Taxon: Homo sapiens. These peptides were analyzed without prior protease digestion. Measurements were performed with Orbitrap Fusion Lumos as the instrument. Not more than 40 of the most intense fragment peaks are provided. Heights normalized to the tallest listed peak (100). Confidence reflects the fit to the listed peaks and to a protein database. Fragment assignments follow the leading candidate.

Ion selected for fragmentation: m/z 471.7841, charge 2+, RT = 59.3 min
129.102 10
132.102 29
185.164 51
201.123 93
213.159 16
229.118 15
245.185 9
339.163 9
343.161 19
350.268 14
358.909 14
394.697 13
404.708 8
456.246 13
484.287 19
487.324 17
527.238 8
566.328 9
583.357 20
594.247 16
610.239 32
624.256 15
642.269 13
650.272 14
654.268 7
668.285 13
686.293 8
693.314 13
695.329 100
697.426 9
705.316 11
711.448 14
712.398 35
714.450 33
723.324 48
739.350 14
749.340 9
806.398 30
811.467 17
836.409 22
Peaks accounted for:
132.10	y1 +L
487.32	y4 +KQV
714.45	y6 +NI
229.12	b2 +DI
343.16	b3 +N
456.25	b4 +I
712.40	b6 +KQ
811.47	b7 +V
213.16	y2-H2O
697.43	y6-NH3
566.33	b5-H2O
201.12	a2
484.29	internal NIKQ
Match: DINIKQVL
Match confidence: firm
Other possibilities: none in contention
Mods: none; Chemical formula: C42H75N11O13; Precursor error: -1.0 ppm; Share of listed intensity explained: 38%; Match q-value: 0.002; Taxon: Homo sapiens; Neutral mass: 941.554 Da; Residues the ladder does not order: D1-I2, K5-Q6